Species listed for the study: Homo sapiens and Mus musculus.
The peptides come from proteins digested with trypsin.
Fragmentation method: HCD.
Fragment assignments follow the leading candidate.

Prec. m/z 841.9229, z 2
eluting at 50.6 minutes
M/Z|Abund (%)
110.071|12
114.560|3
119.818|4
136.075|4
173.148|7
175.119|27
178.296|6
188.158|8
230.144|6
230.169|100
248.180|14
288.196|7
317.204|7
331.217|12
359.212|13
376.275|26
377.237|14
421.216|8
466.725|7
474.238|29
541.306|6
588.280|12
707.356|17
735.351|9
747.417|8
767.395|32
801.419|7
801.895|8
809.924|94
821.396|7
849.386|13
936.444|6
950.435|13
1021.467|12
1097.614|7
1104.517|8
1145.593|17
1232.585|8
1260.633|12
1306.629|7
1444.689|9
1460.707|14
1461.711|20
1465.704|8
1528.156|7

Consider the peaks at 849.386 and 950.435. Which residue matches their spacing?
That is a gap of 101.049, so it matches threonine (T) (residue mass 101.048).

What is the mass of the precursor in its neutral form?
1681.831 Da, i.e. (m/z − 1.00728) × 2.

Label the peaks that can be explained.
y1 (175.119), b1 (359.212), b2 (474.238), b3 (588.280), b4 (735.351), b5 (849.386), b6 (950.435), b7 (1021.467), y11-CH4SO (1260.633), y11-H2O (1306.629), b8-CH4SO (1104.517), a1 (331.217), a4 (707.356), a5 (821.396), precursor-CH4SO 2+ (809.924), whole tag (230.169)

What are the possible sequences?
[TMT6plex]-EDNFNTAM[Oxidation]QVLR, firm, 99%

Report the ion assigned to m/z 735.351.
m/z 735.351 is assigned as b4, that is, the first 4 residues (EDNF), charge 1+.

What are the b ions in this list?
b1, b2, b3, b4, b5, b6 and b7.

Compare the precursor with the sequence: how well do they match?
The deviation from the calculated m/z of 841.9221 is +0.9 ppm.

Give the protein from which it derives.
Exosome RNA helicase MTR4 (MTREX, P42285, Homo sapiens), residues 340 to 351 (shared; other genes: 2).